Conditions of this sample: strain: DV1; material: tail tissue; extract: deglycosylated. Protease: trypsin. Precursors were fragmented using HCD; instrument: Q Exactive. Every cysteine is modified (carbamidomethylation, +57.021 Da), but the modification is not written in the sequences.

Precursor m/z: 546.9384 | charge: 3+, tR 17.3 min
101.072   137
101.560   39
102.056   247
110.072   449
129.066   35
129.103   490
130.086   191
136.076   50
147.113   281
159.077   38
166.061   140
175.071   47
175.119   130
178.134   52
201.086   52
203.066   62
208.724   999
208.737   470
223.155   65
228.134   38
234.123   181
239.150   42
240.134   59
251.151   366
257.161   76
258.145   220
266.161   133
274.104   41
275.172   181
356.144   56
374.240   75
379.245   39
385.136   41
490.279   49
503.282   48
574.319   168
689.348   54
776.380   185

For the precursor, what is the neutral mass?
Applying (m/z − 1.00728) × 3 yields 1637.793 Da.

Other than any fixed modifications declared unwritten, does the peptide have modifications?
No.

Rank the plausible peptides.
LHKPEEESDAEVQK
Est. probability: 99%

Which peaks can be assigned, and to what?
{"imm(Q)": 101.072, "imm(E)": 102.056, "imm(H)": 110.072, "y1-H2O+": 129.103, "y1-NH3+": 130.086, "y1+": 147.113, "a2+": 223.155, "b2+": 251.151, "y2-H2O+": 257.161, "y2-NH3+": 258.145, "internal-SDA": 274.104, "y2+": 275.172, "internal-PEE": 356.144, "y3+": 374.240, "b3+": 379.245, "y4+": 503.282, "y5+": 574.319, "y6+": 689.348, "y7+": 776.380}